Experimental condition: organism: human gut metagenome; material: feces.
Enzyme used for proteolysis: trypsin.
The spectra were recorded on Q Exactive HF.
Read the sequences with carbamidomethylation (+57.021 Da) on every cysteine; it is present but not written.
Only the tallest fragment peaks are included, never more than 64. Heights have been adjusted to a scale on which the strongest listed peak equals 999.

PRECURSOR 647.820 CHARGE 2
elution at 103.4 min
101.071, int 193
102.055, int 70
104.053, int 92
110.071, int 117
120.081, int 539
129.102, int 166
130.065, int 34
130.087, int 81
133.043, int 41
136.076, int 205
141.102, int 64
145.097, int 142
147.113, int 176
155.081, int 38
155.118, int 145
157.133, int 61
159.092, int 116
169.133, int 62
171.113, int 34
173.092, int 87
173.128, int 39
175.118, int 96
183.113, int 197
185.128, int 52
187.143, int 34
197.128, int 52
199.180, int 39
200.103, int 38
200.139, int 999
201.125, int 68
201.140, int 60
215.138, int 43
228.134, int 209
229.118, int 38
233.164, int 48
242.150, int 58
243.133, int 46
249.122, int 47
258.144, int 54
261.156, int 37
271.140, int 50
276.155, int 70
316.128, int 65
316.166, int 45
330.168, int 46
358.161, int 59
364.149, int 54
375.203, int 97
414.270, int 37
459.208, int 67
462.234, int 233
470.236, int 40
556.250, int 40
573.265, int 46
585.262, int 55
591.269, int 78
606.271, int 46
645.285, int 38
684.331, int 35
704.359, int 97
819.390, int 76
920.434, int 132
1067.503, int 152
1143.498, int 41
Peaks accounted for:
- 147.113: y1 +K
- 276.155: y2 +E
- 462.234: y3 +W
- 819.390: y6 +DLE
- 920.434: y7 +T
- 1067.503: y8 +F
- 228.134: b2 +NL
- 375.203: b3 +F
- 704.359: b6 +TDL
- 129.102: y1-H2O
- 130.087: y1-NH3
- 258.144: y2-H2O
- 573.265: b5-H2O
- 200.139: a2
- 201.125: int DL-CO
- 215.138: int LE-CO
- 229.118: int DL
- 243.133: int LE
- 249.122: int FT
- 316.128: int EW
- 330.168: int TDL
- 358.161: int DLE
- 364.149: int FTD
- 459.208: int TDLE
- 102.055: immonium E
- 120.081: immonium F
- 159.092: immonium W
- 201.140: a2 isotope
Peptide matches:
  NLFTDLEWEK (confidence 99%)
Mods: none | Theoretical neutral mass: 1293.6241 Da | Share of listed intensity explained: 61% | Precursor neutral mass: 1293.625 Da